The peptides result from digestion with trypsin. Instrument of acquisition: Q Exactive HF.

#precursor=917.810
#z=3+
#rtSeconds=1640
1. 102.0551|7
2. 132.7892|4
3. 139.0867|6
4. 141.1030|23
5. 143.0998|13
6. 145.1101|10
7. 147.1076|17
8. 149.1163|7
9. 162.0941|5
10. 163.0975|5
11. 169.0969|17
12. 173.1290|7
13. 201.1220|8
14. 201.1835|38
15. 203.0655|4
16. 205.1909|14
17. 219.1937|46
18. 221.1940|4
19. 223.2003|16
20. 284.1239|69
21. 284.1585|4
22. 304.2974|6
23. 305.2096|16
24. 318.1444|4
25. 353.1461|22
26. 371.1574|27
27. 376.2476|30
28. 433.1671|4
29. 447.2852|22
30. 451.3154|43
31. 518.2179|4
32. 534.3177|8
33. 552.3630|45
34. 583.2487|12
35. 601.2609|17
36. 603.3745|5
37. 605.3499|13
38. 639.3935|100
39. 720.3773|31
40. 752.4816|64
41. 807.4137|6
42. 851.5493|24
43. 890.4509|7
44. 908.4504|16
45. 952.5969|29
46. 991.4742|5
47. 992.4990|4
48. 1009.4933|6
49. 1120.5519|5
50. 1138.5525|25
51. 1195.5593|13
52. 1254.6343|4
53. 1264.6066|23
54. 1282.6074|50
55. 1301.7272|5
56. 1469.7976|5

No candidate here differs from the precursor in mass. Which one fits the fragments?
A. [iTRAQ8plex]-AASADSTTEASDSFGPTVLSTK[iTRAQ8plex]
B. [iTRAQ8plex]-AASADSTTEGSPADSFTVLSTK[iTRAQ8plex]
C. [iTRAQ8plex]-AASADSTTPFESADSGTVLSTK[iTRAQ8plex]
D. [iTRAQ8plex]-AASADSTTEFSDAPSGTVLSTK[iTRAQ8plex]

[iTRAQ8plex]-AASADSTTEGSPADSFTVLSTK[iTRAQ8plex], labeled B. Match counts for b and y ions: 15 for A, 19 for B, 14 for C and 15 for D.

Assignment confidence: 99%
Annotation: 102.0551 is imm. E, 141.1030 is internal-PA-CO, 169.0969 is internal-PA, 173.1290 is internal-TV-CO, 201.1220 is internal-TV, 203.0655 is internal-DS, 284.1239 is internal-PAD, 305.2096 is intact tag, 371.1574 is internal-EGSP, 376.2476 is b1+, 447.2852 is b2+, 451.3154 is y1+, 518.2179 is internal-PADSF, 534.3177 is b3+, 552.3630 is y2+, 605.3499 is b4+, 639.3935 is y3+, 720.3773 is b5+, 752.4816 is y4+, 807.4137 is b6+, 851.5493 is y5+, 890.4509 is b7-H2O+, 908.4504 is b7+, 952.5969 is y6+, 1009.4933 is b8+, 1120.5519 is b9-H2O+, 1138.5525 is b9+, 1195.5593 is b10+, 1264.6066 is b11-H2O+, 1282.6074 is b11+, 1301.7272 is y9+, 1469.7976 is y11+